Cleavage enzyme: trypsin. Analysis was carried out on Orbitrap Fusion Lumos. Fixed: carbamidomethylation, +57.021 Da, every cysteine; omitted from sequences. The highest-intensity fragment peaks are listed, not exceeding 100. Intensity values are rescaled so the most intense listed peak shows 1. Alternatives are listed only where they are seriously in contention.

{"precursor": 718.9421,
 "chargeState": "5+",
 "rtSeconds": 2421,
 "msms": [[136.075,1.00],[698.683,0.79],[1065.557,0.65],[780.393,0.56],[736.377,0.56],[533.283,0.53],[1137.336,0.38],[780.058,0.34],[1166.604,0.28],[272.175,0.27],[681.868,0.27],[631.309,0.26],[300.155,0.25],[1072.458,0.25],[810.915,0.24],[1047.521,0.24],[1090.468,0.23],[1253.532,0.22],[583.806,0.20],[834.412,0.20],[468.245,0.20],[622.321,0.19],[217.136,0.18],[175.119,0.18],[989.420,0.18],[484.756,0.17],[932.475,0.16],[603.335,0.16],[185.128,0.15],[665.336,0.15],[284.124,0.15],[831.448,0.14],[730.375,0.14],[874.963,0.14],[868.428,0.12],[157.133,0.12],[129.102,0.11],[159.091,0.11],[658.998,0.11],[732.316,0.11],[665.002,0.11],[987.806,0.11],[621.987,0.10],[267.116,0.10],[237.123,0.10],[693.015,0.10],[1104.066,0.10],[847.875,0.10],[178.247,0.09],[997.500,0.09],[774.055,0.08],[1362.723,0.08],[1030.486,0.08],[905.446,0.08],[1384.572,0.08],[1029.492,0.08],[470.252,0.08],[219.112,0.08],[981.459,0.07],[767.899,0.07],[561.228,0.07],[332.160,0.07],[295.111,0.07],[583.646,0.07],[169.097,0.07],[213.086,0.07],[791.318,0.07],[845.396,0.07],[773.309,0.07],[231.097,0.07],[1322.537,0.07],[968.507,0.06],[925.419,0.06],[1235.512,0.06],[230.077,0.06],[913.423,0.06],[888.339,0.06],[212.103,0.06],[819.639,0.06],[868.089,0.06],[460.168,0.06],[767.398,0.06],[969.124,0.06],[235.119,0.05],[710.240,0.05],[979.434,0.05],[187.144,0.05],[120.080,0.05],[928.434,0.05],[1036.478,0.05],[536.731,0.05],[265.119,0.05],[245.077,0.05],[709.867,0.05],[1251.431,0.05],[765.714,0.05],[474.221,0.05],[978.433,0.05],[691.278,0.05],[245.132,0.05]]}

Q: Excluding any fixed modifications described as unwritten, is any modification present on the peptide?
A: No reportable modification.

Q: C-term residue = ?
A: That is arginine (R).

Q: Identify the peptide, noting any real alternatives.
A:
1. LADPAYGGDETYMITEDKSGNPVTPHLDWNKR: 99%

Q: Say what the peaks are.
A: [(136.075, "Imm-Y"), (157.133, "a2+"), (159.091, "Imm-W"), (169.097, "int. PA"), (175.119, "y1+"), (185.128, "b2+"), (212.103, "int. NP"), (213.086, "int. DP"), (217.136, "int. MI-CO"), (230.077, "int. GGD"), (231.097, "int. ET"), (235.119, "int. PH"), (237.123, "int. TY-CO"), (245.077, "int. DE"), (245.132, "int. MI"), (265.119, "int. TY"), (267.116, "int. YM-CO"), (284.124, "int. ADP"), (295.111, "int. YM"), (300.155, "b3+"), (332.160, "int. PAY"), (468.245, "b5+"), (474.221, "int. TEDK"), (484.756, "y7++"), (533.283, "y8++"), (561.228, "int. PAYGGD"), (583.646, "y15+++"), (583.806, "y9++"), (603.335, "y4+"), (621.987, "y16+++"), (622.321, "y16+++ iso1"), (631.309, "b6+"), (665.002, "y17+++"), (665.336, "y17+++ iso1"), (681.868, "y11++"), (698.683, "y18+++"), (730.375, "y12-NH3++"), (736.377, "y19+++"), (767.398, "y13++"), (767.899, "y13++ iso1"), (780.058, "y20+++"), (780.393, "y20+++ iso1"), (810.915, "y14++"), (831.448, "y6+"), (834.412, "y21+++"), (868.089, "y22+++"), (868.428, "y22+++ iso1"), (874.963, "y15++"), (932.475, "y16++"), (968.507, "y7+"), (989.420, "b10+"), (1047.521, "y18++"), (1065.557, "y8+"), (1072.458, "b11-H2O+"), (1090.468, "b11+"), (1104.066, "y19++"), (1166.604, "y9+"), (1235.512, "b12-H2O+"), (1253.532, "b12+"), (1362.723, "y11+"), (1384.572, "b13+")]

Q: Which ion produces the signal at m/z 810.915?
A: The identity of the m/z 810.915 peak is y14++: the last 14 residues (SGNPVTPHLDWNKR), charge 2+.

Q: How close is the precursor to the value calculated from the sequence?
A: Using the theoretical m/z of 718.9429, one obtains an error of -1.2 ppm.

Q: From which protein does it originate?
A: GldJ (porK, A0A0H5BME7), residues 116 to 147; number of other genes with the same peptide: 3.